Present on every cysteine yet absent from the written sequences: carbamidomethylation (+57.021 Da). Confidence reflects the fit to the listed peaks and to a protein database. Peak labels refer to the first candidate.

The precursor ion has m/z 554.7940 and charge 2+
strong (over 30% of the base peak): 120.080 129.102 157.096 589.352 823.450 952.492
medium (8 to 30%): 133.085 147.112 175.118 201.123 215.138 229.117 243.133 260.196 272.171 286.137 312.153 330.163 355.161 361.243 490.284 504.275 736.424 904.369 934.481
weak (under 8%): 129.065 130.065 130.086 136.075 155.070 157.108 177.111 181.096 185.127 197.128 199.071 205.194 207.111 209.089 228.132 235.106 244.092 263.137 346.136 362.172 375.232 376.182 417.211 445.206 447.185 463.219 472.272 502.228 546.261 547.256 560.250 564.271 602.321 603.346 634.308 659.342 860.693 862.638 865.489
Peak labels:
- imm(F), 120.080
- a1, 129.102
- y1-NH3, 130.086
- y1, 147.112
- b1, 157.096
- internal TL-H2O, 197.128
- internal VE-CO, 201.123
- internal SF-CO, 207.111
- internal TL, 215.138
- internal VE, 229.117
- internal SF, 235.106
- y2, 260.196
- b2, 286.137
- internal VET-H2O, 312.153
- internal VET, 330.163
- b3-H2O, 355.161
- y3, 361.243
- internal FVE, 376.182
- internal ESFV, 463.219
- y4-H2O, 472.272
- y4, 490.284
- b4-H2O, 502.228
- y5, 589.352
- y6, 736.424
- y7, 823.450
- y8-H2O, 934.481
- y8, 952.492
Suggested sequence: (carb)-IESFVETLK
Chance of being right: 0.99
Modifications: carbamylation on the N-terminus
Elemental formula: C50H81N11O17
Monoisotopic mass: 1107.5812 Da
Mass error: -7.0 ppm
Source protein: Translation initiation factor eIF2B subunit beta (EIF2B2, P49770)
Order not shown by the fragments: none

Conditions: Material from Homo sapiens was analysed. Sample conditions: run type: fraction series; strain: HEK293; material: cells; dose: 1 mg peptide; fraction: 01. The peptides result from digestion with trypsin. How were the ions fragmented? By HCD.